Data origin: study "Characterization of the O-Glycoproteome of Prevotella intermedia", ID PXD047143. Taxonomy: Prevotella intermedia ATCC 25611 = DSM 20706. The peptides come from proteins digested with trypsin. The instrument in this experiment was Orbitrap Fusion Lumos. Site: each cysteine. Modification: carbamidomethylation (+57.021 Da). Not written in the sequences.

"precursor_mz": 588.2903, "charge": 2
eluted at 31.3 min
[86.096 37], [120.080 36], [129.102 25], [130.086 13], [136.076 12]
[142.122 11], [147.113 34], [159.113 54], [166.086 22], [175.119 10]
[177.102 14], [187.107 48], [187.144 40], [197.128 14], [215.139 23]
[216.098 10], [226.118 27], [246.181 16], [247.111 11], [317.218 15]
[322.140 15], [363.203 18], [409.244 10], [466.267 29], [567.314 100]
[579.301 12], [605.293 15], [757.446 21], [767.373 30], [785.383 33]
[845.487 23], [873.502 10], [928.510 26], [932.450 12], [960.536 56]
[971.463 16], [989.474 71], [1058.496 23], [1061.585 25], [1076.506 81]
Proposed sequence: VSGFW(+31.99)TGYVK
Posterior probability: 90%
Lower-ranked matches: none
Mods: dioxidation on W5; Error: +0.1 ppm; Explained intensity: 62%; Backbone bonds with an ion: 9 of 9; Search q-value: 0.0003; Measured neutral mass: 1174.566 Da; Residues whose order the peaks leave open: none
Peaks accounted for: imm. F 120.080 | y(1)-H2O 129.102 | y(1)-NH3 130.086 | imm. Y 136.076 | y(1) 147.113 | a(2) 159.113 | b(2) 187.107 | b(3)-H2O 226.118 | y(2) 246.181 | int TGY 322.140 | y(3) 409.244 | y(4) 466.267 | y(5) 567.314 | y(6)-H2O 767.373 | y(6) 785.383 | y(7) 932.450 | y(8)-H2O 971.463 | y(8) 989.474 | y(9)-H2O 1058.496 | y(9) 1076.506